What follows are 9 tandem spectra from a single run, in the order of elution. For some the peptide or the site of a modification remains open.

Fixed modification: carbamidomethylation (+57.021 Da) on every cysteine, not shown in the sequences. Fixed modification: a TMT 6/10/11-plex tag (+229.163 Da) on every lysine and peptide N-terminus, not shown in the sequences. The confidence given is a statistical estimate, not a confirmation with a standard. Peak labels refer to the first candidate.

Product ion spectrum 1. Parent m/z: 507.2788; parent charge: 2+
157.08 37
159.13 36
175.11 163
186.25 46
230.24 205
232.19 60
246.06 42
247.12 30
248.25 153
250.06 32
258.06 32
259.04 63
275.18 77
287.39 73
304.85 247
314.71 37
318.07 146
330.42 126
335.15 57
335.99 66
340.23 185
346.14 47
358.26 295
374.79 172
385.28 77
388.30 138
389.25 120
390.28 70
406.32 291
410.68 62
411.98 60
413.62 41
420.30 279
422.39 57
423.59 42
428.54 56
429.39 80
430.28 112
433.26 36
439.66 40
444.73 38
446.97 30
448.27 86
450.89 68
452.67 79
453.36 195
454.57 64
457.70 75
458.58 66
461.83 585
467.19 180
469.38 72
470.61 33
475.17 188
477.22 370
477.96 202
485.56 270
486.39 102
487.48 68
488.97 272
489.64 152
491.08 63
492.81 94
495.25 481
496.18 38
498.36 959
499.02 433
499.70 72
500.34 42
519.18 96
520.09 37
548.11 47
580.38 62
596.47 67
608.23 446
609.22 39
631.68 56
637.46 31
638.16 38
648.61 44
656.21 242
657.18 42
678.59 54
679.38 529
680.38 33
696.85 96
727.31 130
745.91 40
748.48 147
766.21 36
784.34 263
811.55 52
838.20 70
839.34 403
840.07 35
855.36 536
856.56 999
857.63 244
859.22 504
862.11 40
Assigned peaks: 175.11 y1 +R, 335.15 y2 +C, 406.32 y3 +A, 519.18 y4 +L, 656.21 y5 +H, 727.31 y6 +A, 358.26 b2 +GA, 495.25 b3 +H, 608.23 b4 +L, 304.85 b4++, 679.38 b5 +A, 839.34 b6 +C, 157.08 y1-H2O, 318.07 y2-NH3, 340.23 b2-H2O, 477.22 b3-H2O, 467.19 a3, 498.36 precursor-H2O++, 496.18 b3 13C, 520.09 y4 13C, 609.22 b4 13C, 657.18 y5 13C, 680.38 b5 13C
Peptide call: GAHLACR 98%

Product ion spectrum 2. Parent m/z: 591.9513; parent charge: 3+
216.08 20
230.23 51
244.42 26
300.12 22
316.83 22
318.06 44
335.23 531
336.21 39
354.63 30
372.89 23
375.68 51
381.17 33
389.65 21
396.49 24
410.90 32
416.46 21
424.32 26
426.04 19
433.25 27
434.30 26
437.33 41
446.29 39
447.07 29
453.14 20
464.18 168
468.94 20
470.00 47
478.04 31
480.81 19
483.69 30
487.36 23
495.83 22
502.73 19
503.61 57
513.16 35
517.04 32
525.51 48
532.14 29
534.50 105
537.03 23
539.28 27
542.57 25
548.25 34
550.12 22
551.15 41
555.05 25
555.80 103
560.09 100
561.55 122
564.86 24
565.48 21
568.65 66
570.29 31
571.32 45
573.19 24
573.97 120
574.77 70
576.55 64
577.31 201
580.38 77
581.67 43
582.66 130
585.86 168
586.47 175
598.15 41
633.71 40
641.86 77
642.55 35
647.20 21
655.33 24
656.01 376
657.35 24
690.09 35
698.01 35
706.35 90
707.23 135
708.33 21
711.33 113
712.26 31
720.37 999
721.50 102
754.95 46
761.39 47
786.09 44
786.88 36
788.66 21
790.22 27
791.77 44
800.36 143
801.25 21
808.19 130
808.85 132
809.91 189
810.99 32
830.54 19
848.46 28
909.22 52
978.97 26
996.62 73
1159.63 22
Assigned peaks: 335.23 y2 +CR, 464.18 y3 +E, 707.23 y5 +NE, 808.19 y6 +T, 487.36 b2 +RT, 534.50 b7++, 656.01 b9++ +NE, 720.37 b10++ +E, 800.36 b11++ +C, 711.33 b10-H2O++, 582.66 b8-H2O++ or b8-NH3++, 708.33 y5 13C
Peptide call: RTQYSTTNEECR 99%

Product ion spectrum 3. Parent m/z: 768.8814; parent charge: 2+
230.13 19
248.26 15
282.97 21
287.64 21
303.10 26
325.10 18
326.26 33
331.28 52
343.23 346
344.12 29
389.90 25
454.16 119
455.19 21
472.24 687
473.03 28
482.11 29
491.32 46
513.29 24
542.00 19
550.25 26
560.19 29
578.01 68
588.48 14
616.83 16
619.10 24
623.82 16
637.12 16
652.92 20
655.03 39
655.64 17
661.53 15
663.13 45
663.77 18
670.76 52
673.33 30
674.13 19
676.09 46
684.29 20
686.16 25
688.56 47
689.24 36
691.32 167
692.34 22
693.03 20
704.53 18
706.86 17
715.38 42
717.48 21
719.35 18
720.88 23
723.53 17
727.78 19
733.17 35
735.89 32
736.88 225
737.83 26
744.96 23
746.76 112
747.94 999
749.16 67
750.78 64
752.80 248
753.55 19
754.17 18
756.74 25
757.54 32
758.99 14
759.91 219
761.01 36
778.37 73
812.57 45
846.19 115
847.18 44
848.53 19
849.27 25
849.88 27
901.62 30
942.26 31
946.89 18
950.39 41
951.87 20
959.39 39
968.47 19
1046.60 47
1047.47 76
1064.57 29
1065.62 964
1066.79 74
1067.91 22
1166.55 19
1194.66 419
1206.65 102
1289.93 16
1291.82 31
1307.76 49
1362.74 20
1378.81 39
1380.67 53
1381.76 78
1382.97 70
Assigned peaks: 343.23 y3 +PAR, 472.24 y4 +E, 846.19 y8, 959.39 y9 +I, 1046.60 y10 +S, 1206.65 y11 +C, 331.28 b1 +T, 491.32 b2 +C, 691.32 b4 +SI, 778.37 b5 +S, 950.39 b7 +AT, 1065.62 b8 +D, 1194.66 b9 +E, 326.26 y3-NH3, 454.16 y4-H2O, 560.19 b3-H2O, 673.33 b4-H2O, 1047.47 b8-H2O, 303.10 a1, 550.25 a3, 759.91 precursor-H2O++, 692.34 b4 13C, 847.18 y8 13C, 1066.79 b8 13C
Peptide call: TCSISATDEPAR 99%

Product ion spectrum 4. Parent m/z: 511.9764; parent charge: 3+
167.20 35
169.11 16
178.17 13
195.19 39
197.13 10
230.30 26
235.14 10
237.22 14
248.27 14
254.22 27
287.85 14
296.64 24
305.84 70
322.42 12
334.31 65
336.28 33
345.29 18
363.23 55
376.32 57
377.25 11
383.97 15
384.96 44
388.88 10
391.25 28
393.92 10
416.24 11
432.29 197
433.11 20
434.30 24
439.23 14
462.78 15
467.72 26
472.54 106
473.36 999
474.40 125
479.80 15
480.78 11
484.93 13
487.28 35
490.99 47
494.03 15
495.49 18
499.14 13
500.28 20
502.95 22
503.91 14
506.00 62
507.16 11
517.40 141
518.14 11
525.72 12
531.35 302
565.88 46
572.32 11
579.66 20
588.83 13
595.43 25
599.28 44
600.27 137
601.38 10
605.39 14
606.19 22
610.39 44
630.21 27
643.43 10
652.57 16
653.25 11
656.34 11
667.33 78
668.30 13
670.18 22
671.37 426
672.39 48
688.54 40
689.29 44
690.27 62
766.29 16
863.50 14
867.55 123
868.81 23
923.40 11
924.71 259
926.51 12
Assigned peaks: 376.32 y1 +K, 473.36 y2 +P, 610.39 y3 +H, 667.33 y4 +G, 334.31 y4++, 432.29 y6++ +PV, 467.72 y7++ +A, 595.43 y10++ +AAL, 487.28 b3 +DAA, 600.27 b4 +L, 671.37 b5 +A, 336.28 b5++, 867.55 b7 +PV, 434.30 b7++, 924.71 b8 +G, 531.35 b9++ +H, 377.25 y1 13C, 474.40 y2 13C, 601.38 b4 13C, 668.30 y4 13C, 672.39 b5 13C
Peptide call: DAALAPVGHPK 99%

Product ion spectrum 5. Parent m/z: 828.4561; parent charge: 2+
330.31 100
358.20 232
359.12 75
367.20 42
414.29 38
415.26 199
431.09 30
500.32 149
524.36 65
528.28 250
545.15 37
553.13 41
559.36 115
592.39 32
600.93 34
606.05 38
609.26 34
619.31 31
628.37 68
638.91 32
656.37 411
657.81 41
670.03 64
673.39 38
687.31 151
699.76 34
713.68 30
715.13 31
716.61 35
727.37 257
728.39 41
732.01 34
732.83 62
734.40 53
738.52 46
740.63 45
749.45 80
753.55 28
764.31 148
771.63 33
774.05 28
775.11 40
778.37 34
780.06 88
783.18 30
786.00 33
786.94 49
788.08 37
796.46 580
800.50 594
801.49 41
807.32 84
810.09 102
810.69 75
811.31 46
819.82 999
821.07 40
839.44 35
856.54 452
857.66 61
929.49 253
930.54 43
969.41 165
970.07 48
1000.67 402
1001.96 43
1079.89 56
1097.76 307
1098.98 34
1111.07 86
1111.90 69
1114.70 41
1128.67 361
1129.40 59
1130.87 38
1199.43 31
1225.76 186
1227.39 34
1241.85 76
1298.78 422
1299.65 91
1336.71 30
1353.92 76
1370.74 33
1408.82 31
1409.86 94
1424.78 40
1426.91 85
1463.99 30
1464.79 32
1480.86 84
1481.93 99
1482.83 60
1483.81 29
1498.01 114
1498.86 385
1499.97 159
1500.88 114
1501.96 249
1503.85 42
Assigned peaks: 559.36 y4, 687.31 y5 +Q, 800.50 y6 +L, 929.49 y7 +E, 1000.67 y8 +A, 1128.67 y9 +Q, 1298.78 y11 +GL, 358.20 b1 +Q, 415.26 b2 +G, 528.28 b3 +L, 656.37 b4 +Q, 727.37 b5 +A, 856.54 b6 +E, 969.41 b7 +L, 1097.76 b8 +Q, 1225.76 b9 +Q, 1353.92 b10 +Q, 1481.93 b11 +Q, 414.29 y3-NH3, 839.44 b6-NH3, 1336.71 b10-NH3, 1464.79 b11-NH3, 330.31 a1, 500.32 a3, 628.37 a4, 819.82 precursor-H2O++, 359.12 b1 13C, 728.39 b5 13C, 801.49 y6 13C, 857.66 b6 13C, 930.54 y7 13C, 1299.65 y11 13C, 1482.83 b11 13C
Peptide call: QGLQAELQQQQR 99%

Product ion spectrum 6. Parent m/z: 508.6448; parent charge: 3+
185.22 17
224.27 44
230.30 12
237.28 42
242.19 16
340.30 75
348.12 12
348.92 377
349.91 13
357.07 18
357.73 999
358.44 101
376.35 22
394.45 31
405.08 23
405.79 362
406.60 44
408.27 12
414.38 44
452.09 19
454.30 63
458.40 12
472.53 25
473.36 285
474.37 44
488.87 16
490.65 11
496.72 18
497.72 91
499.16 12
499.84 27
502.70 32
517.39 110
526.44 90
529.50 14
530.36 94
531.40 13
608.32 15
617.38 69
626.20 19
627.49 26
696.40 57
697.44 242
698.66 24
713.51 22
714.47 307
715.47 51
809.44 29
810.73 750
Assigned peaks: 376.35 y1 +K, 473.36 y2 +P, 237.28 y2++, 530.36 y3 +G, 617.38 y4 +S, 714.47 y5 +P, 357.73 y5++, 414.38 y6++ +L, 697.44 b5, 405.79 b6++ +L, 454.30 b7++ +P, 497.72 b8++ +S, 526.44 b9++ +G, 340.30 b5-H2O++, 517.39 b9-H2O++, 348.92 y5-H2O++ or b5++, 502.70 precursor-H2O+++, 474.37 y2 13C, 531.40 y3 13C, 715.47 y5 13C
Peptide call: TPPTALPSGPK 99%

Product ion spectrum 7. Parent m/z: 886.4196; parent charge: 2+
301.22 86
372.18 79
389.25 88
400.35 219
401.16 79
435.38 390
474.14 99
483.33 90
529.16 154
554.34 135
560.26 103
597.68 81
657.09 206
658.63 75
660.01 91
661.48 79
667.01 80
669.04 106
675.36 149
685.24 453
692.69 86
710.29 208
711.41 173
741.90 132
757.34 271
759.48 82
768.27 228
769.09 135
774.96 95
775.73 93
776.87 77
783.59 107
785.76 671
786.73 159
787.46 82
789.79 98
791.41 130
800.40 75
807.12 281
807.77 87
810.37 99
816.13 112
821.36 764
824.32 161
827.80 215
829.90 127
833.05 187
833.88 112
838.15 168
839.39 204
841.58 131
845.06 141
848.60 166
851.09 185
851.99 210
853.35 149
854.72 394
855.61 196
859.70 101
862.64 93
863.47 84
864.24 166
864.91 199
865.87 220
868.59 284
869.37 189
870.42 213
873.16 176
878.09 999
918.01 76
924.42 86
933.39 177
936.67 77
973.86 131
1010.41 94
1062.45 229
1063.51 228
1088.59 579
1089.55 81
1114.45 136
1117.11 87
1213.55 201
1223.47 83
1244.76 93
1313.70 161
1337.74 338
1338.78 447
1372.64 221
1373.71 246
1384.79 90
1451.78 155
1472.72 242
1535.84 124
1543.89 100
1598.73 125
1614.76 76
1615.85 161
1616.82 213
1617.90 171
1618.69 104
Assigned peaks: 435.38 y3 +IFR, 710.29 y5 +CD, 839.39 y6 +E, 1372.64 y11, 301.22 b1 +A, 400.35 b2 +V, 560.26 b3 +C, 661.48 b4 +T, 862.64 b6 +NS, 933.39 b7 +A, 1062.45 b8 +E, 1337.74 b10 +CD, 757.34 b5-H2O, 372.18 a2, 401.16 b2 13C
Peptide call: AVCTNSAECDIFR 99%

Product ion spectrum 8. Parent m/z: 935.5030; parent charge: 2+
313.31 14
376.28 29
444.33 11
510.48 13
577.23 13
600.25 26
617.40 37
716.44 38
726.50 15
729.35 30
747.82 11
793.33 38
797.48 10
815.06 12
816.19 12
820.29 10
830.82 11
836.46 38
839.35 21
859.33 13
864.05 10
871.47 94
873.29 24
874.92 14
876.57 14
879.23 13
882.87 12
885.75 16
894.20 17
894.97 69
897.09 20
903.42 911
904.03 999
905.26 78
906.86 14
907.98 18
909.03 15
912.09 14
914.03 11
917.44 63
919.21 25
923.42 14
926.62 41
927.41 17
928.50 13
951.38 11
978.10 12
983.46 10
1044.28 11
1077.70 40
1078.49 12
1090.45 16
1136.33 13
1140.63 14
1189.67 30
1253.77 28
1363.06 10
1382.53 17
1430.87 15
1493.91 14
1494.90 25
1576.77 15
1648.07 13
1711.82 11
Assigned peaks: 376.28 y1 +K, 617.40 y3 +QL, 716.44 y4 +V, 1077.70 y7 +PTY, 793.33 b5, 1253.77 b9, 1494.90 b11 +QL, 600.25 y3-NH3, 873.29 b6-NH3, 926.62 precursor-H2O++
Peptide call: M[+15.9949]MNGNPTYVQLK 75%; or MM[+15.9949]NGNPTYVQLK 15%

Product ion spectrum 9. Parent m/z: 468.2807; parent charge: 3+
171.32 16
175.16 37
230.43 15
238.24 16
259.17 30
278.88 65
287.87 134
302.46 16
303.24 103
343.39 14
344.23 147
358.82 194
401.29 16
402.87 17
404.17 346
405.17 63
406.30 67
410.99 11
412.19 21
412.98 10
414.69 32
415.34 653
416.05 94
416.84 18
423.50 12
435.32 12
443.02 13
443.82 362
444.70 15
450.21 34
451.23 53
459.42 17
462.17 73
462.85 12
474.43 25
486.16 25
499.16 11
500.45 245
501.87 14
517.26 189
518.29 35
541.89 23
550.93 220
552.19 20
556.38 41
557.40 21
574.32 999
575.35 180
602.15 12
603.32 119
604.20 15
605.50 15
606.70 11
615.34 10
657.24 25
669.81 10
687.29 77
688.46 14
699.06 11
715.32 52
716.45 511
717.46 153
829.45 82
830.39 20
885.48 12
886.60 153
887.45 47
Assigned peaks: 175.16 y1 +R, 303.24 y2 +Q, 404.17 y3 +T, 517.26 y4 +I, 259.17 y4++, 574.32 y5 +G, 287.87 y5++, 687.29 y6 +L, 344.23 y6++, 474.43 b2 +LM, 603.32 b3 +E, 716.45 b4 +L, 358.82 b4++, 829.45 b5 +L, 415.34 b5++, 886.60 b6 +G, 443.82 b6++, 500.45 b7++ +I, 550.93 b8++ +T, 556.38 y5-H2O, 406.30 b5-H2O++, 541.89 b8-H2O++, 405.17 y3 13C, 518.29 y4 13C, 604.20 b3 13C, 688.46 y6 13C, 717.46 b4 13C, 830.39 b5 13C, 887.45 b6 13C
Peptide call: LMELLGITQR 99%

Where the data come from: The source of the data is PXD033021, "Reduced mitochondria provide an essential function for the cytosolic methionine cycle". The origin of the sample is Paratrimastix pyriformis. Recorded for this sample: material: cells; tmt channels: differential centrifugation subcellular fractions (LOPIT). Digestion of the proteins employed trypsin. Fragmentation was carried out by CID, with Orbitrap Fusion as the instrument. Expect fragment mass errors of up to 0.5 m/z.